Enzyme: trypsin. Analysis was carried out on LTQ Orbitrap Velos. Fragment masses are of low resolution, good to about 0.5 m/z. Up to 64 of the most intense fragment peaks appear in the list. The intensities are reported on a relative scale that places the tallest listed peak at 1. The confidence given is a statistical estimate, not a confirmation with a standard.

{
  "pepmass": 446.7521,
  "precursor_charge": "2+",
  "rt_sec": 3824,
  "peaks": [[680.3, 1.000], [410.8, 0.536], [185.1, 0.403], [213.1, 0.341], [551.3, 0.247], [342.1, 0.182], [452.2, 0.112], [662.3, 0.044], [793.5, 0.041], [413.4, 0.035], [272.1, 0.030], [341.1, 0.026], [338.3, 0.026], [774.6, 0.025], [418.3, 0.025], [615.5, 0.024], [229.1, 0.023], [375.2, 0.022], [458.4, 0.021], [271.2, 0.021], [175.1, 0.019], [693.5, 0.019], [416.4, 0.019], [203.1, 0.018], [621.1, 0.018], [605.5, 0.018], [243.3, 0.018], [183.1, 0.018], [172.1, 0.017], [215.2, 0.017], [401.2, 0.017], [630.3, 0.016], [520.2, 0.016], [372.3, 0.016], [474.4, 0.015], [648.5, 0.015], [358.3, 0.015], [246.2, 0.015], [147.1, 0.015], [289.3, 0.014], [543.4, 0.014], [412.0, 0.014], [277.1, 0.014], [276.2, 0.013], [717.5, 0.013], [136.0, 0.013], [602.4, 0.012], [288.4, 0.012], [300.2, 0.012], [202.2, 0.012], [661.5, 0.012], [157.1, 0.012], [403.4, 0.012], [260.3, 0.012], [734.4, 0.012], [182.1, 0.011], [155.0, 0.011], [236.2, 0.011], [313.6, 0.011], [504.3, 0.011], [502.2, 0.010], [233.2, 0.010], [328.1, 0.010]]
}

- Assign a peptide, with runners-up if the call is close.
  VLEVNYR
Chance of being right: 99%

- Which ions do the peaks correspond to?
  a2	185.1
b2	213.1
y2	338.3
b3	342.1
a4	413.4
y3	452.2
y4	551.3
y5-H2O	662.3
y5	680.3
y6	793.5

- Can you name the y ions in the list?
  y2, y3, y4, y5 and y6.

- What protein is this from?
  Endoplasmin homolog (LPG3, Q8T7E0), residues 660 to 666 (shared; other genes: 2).